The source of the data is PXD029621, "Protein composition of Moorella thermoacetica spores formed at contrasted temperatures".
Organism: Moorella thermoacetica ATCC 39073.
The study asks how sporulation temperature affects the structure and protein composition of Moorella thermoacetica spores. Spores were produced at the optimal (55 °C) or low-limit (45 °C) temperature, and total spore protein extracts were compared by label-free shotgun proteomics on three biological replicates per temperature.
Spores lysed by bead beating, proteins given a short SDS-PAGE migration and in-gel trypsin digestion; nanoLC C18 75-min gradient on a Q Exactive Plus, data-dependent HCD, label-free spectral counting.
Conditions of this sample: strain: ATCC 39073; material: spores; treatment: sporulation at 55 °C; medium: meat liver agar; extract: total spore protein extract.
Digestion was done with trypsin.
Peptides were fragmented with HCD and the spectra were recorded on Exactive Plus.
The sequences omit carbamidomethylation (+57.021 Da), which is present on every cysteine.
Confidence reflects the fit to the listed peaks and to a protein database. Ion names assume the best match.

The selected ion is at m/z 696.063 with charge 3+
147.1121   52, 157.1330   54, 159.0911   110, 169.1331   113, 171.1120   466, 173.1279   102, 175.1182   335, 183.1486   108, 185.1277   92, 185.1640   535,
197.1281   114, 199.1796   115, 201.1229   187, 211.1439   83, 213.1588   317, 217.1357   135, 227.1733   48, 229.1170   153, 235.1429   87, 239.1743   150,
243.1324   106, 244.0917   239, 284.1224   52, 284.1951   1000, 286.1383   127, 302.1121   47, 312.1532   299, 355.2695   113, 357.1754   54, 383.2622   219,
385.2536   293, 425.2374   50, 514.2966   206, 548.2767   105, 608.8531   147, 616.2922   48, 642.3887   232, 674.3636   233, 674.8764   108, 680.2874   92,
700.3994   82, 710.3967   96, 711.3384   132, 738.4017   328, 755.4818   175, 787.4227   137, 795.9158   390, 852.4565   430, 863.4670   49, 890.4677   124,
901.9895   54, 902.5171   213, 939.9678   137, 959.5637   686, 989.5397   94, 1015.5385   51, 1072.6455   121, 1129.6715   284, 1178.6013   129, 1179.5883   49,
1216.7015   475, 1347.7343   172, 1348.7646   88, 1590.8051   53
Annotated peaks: y1 +R 175.12; y3 +PL 385.25; y4 +E 514.30; y5 +K 642.39; y8 +GFL 959.56; y9 +I 1072.65; y10 +G 1129.67; y11 +S 1216.70; y11²⁺ 608.85; y12 +M 1347.73; y14²⁺ +GA 738.40; y15²⁺ +D 795.92; y16²⁺ +I 852.46; y17²⁺ +V 901.99; b2 +GI 171.11; b3 +L 284.20; b4 +V 383.26; a4 355.27; int(PL-CO) 183.15; int(LV-CO) 185.16; int(IL-CO) 199.18; int(ID-CO) 201.12; int(PL) 211.14; int(LV) 213.16; int(IL) 227.17; int(ID) 229.12; int(DGA) 244.09; int(IDG) 286.14; int(IDGA) 357.18
Sequence: GILVIDGAMSGIGFLKEPLR
Confidence: 99%
Mods: none; Formula: C95H160N24O26S; Bond coverage: 14 of 19; Protein: 2,5-dihydroxypyridine 5,6-dioxygenase (Moth_2293, Q2RG59); Protein's organism: Moorella thermoacetica; Observed mass: 2085.167 Da; Residues the ladder does not order: G1-I2, G7-A8, G13-L15, P18-L19